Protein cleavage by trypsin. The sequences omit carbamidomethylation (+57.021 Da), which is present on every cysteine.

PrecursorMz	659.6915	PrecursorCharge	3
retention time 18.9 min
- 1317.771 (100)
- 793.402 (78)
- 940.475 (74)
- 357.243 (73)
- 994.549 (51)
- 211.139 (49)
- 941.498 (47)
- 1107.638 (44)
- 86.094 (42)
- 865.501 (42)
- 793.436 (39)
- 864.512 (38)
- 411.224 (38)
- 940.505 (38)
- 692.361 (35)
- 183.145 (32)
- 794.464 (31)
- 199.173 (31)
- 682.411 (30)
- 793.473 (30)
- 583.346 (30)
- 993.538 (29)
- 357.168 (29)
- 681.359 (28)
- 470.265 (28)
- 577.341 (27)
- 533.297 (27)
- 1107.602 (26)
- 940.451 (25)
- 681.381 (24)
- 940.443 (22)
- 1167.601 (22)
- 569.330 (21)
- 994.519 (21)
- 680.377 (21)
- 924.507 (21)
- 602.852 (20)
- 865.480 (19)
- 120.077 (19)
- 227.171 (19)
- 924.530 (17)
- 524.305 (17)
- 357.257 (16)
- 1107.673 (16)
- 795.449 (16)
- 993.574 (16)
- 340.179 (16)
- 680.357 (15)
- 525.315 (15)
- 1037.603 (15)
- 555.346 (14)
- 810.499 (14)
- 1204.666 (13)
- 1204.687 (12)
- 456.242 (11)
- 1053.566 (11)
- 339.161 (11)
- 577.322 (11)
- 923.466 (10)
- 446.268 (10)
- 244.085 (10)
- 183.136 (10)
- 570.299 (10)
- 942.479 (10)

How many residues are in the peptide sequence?
Its length is 17 residues.

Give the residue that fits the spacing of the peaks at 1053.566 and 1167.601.
Delta = 114.035; match: asparagine (N) (residue mass 114.043).

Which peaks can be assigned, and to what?
357.243 y3 +PLK, 577.341 y5 +GY, 692.361 y6 +N(+0.98), 793.402 y7 +T, 940.475 y8 +F, 1053.566 y9 +I, 1167.601 y10 +N, 227.171 b2 +II, 470.265 b4 +QD, 583.346 b5 +L, 682.411 b6 +V, 924.507 b8 +QN, 1037.603 b9 +I, 923.466 y8-17, 793.436 b7-17, 555.346 a5, 456.242 int. QDLV, 86.094 Imm-L/I

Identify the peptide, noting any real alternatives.
IIQDLVQNIFTN(+0.98)GYPLK (confident)

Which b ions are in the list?
b2, b4, b5, b6, b8 and b9.